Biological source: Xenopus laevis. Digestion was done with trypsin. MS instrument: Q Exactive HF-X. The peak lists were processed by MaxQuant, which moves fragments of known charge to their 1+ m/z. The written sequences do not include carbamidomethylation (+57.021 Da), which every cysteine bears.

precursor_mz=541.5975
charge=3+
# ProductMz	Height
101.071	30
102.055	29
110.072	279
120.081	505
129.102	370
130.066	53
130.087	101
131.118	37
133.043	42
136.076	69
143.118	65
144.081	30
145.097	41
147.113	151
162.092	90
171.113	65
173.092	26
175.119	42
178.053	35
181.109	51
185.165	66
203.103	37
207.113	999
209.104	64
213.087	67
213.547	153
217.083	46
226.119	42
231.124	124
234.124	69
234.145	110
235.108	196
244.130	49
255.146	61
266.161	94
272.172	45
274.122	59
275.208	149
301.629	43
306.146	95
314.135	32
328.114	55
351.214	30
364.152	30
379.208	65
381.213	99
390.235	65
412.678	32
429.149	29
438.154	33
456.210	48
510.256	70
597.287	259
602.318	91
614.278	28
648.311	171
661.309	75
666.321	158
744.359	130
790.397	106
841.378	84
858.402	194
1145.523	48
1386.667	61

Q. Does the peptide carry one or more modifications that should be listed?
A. No, there is none to report.

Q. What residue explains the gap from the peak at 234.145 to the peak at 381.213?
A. Between the peaks lies a gap of 147.068, matching phenylalanine (F), for which the residue mass is 147.068.

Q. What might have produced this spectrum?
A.
1. KHPDTSVNFSEFSK (almost certain)

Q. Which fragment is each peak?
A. 102.06 is imm. E | 110.07 is imm. H | 120.08 is imm. F | 129.10 is y1-18 | 130.09 is y1-17 | 147.11 is y1 | 234.15 is y2 | 266.16 is b2 | 314.14 is int PDT | 364.15 is int FSE | 381.21 is y3 | 510.26 is y4 | 597.29 is y5 | 614.28 is int PDTSVN | 648.31 is b6-18 | 666.32 is b6 | 744.36 is y6 | 841.38 is y7-17 | 858.40 is y7